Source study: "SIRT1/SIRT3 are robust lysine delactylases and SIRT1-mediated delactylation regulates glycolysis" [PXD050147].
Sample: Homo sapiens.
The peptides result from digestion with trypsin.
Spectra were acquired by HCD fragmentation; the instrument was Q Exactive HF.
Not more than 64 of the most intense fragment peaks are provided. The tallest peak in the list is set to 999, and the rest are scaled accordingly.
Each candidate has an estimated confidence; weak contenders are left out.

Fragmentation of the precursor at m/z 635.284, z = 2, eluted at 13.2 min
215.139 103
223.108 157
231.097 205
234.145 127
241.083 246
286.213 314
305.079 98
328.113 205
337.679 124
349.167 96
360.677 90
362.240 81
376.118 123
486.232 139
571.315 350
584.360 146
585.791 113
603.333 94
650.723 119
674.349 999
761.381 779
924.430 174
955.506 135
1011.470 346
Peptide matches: {"EESYSPSK(+72.02)DR": "40%", "something unlisted": "60%"}
Measured neutral mass: 1268.553 Da
Assigned peaks:
674.349 y5
337.679 y5++
761.381 y6
924.430 y7
1011.470 y8
241.083 b2-H2O
328.113 b3-H2O
231.097 a2